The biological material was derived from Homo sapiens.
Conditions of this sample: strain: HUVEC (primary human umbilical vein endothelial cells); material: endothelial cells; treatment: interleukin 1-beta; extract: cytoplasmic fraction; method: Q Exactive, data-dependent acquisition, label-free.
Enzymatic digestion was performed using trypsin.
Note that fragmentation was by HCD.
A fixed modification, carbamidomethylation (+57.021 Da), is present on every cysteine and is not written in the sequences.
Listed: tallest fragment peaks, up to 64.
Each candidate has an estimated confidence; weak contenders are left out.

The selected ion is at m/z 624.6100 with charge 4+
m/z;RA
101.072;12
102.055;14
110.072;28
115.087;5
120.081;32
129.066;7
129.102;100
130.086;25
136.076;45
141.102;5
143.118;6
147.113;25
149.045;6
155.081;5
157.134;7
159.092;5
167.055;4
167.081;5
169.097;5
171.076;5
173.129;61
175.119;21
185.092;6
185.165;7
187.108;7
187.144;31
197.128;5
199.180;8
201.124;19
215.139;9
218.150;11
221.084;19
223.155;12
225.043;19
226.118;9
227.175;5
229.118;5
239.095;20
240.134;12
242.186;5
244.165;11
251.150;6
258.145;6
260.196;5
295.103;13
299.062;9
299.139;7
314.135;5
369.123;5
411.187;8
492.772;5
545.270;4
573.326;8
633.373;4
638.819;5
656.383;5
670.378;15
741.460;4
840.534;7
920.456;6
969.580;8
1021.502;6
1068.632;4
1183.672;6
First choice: SLEKENKELLKDVEVVRPLEK
Reliability: 90%
Elemental formula: C110H191N29O36
Theoretical neutral mass: 2494.4007 Da
Intensity explained: 36%
Bonds covered: 8 of 20
Interpreted peaks: {"y1-H2O": 129.102, "a2": 173.129, "y1": 147.113, "y1-NH3": 130.086, "b2": 201.124, "imm(E)": 102.055, "y8": 969.580, "y7": 840.534, "y2-H2O": 258.145, "y10": 1183.672, "y11(2+)": 656.383, "y6": 741.460, "y9": 1068.632}